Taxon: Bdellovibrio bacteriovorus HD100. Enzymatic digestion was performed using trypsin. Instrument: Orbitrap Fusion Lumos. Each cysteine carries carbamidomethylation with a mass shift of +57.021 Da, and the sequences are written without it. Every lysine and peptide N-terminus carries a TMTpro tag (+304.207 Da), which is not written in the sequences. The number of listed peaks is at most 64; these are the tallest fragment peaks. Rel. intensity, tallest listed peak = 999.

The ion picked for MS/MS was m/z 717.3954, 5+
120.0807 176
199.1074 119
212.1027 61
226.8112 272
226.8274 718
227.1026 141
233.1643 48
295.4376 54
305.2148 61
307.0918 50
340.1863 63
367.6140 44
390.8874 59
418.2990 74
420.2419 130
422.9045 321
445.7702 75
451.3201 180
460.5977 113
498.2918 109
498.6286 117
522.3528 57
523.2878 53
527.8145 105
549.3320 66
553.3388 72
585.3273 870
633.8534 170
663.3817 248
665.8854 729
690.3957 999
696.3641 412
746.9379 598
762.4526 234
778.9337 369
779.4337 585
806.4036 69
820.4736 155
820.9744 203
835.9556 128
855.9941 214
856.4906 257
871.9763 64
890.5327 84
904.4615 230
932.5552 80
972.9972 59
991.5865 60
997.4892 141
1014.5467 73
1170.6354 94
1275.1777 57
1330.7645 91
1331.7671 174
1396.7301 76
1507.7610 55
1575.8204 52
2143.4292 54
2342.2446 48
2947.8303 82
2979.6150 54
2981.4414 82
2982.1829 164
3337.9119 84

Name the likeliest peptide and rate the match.
DMAKDPIIFAMANPEPEITPDKAR (near certain)

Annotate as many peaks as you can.
y(3)^3 226.8274; y(5) 890.5327; y(5)^2 445.7702; y(6) 991.5865; y(9) 1330.7645; y(9)^2 665.8854; y(11)^2 778.9337; y(12)^2 835.9556; b(1) 420.2419; b(4)^2 527.8145; b(5)^2 585.3273; b(6)^2 633.8534; b(7)^2 690.3957; b(8)^2 746.9379; b(9)^2 820.4736; b(10)^2 855.9941; a(2) 523.2878; internal TP 199.1074; internal NP 212.1027; internal PE 227.1026; internal PEI 340.1863; imm. F 120.0807; whole tag 305.2148; y(11)^2 iso1 779.4337; b(9)^2 iso1 820.9744; b(10)^2 iso1 856.4906

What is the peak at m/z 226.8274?
m/z 226.8274 is identified as y(3)^3, representing the last 3 residues (KAR), charge 3+.